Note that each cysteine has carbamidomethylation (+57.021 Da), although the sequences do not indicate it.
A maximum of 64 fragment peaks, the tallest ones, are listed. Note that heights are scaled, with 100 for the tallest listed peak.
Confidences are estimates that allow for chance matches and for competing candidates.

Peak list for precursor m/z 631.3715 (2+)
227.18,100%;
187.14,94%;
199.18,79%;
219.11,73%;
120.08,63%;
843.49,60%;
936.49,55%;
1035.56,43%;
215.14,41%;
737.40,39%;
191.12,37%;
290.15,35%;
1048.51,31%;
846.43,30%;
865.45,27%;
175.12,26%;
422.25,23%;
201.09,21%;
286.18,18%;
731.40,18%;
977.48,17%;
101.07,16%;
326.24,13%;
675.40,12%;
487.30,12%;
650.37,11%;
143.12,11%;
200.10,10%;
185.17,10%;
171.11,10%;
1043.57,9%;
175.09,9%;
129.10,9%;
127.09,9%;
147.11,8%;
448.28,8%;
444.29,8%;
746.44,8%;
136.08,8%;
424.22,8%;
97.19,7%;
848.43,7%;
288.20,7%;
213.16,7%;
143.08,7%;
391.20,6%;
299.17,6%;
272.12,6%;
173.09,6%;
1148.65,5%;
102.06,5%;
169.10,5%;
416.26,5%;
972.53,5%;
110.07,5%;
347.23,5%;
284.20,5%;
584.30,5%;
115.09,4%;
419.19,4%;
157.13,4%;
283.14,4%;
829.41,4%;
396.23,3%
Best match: ILVAQSYAQLR 99%
Modified residues: none
Monoisotopic mass: 1260.7190 Da
Bond coverage: 10 of 10
Residues the ladder does not order: none
Annotated peaks: y1 at 175.12; y2 at 288.20; y3 at 416.26; y4 at 487.30; y5 at 650.37; y6 at 737.40; y7 at 865.45; y8 at 936.49; y9 at 1035.56; y10 at 1148.65; b2 at 227.18; b3 at 326.24; y7-NH3 at 848.43; y7-H2O^2+ at 424.22; a2 at 199.18; internal-LVA at 284.20; internal-VAQ at 299.17; Q immonium at 101.07; Y immonium at 136.08

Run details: Proteolysis: trypsin. Instrument of acquisition: Q Exactive HF.